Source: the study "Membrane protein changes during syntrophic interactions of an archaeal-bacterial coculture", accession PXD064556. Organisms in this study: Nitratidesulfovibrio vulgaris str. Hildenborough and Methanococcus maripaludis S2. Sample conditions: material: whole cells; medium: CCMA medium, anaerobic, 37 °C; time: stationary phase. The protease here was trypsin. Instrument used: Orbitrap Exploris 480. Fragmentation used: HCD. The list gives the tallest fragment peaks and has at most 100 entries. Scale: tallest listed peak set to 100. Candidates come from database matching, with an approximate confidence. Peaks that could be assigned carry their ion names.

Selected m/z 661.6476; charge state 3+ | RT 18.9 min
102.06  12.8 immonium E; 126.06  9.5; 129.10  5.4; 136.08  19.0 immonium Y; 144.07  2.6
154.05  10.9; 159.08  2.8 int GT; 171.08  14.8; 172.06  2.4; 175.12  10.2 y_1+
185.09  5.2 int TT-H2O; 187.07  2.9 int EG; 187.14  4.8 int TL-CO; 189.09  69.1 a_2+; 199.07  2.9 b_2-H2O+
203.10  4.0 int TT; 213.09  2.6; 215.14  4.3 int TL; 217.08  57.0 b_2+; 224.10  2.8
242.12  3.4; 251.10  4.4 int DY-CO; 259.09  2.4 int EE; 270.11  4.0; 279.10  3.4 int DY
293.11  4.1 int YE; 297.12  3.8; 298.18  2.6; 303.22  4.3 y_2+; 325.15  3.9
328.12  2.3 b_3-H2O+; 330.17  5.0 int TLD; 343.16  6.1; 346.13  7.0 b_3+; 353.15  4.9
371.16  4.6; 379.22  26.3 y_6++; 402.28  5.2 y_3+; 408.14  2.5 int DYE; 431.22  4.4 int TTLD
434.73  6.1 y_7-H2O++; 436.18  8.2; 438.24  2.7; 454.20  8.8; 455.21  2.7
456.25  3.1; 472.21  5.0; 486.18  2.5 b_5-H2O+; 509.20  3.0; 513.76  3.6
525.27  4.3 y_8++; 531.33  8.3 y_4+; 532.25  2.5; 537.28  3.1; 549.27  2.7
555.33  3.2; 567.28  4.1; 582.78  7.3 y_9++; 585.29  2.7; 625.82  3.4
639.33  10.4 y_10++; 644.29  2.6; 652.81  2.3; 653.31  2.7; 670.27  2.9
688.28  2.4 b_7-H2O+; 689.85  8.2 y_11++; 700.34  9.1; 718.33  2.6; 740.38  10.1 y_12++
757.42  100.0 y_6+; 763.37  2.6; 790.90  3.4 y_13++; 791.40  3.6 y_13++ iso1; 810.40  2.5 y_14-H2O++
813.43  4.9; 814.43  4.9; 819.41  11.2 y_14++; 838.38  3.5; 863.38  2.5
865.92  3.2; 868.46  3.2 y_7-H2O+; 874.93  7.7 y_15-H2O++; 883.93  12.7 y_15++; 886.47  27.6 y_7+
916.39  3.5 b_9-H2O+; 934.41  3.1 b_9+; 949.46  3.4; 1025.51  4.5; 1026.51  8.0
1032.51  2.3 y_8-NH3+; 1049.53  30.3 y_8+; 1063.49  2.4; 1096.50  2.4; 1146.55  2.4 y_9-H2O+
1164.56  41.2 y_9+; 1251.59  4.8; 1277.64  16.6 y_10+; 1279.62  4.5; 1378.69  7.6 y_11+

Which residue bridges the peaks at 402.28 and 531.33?
It works out to 129.05, which fits glutamate (E) (residue mass 129.04).

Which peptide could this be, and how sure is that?
  SEEGTTTLDYEPEEVKR (confident)

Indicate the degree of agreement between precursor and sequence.
We calculate m/z 661.6445, so the error is +4.7 ppm.